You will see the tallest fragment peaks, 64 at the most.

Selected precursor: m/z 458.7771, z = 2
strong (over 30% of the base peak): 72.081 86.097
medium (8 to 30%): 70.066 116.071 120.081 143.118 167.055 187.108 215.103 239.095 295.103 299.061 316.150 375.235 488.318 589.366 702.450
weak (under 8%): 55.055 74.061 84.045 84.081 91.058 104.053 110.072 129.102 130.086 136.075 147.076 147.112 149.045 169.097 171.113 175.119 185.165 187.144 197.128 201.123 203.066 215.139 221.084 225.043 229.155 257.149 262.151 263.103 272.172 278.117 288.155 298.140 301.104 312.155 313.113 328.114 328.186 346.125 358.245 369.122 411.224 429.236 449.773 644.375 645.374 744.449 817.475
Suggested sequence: VDLTLLSR (99%)
Mods: none
Chemical formula: C40H73N11O13
Explained intensity: 61%
Bond coverage: 7 of 7
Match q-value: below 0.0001
Source protein: Pre-mRNA-processing-splicing factor 8 (CNAG_00147, J9VI50)
Species: Cryptococcus neoformans
Order taken from the database: none
Matched peaks:
imm. V 72.081
imm. T 74.061
imm. L/I 86.097
y_1 175.119
a_2 187.108
internal-LT-CO 187.144
internal-LT-H2O 197.128
internal-LS 201.123
b_2 215.103
internal-LT 215.139
y_2 262.151
b_3 328.186
y_3 375.235
b_4-H2O 411.224
b_4 429.236
precursor-H2O(2+) 449.773
y_4 488.318
y_5 589.366
y_6 702.450
y_7 817.475

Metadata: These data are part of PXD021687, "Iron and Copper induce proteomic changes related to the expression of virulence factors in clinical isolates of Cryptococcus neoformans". The sample derives from Cryptococcus neoformans VNI. Recorded for this sample: strain: clinical isolate 2807 (VNI); material: cytoplasmic protein extract of yeast cells; medium: minimal medium. Proteins were digested with trypsin. Spectra were acquired on Q Exactive HF.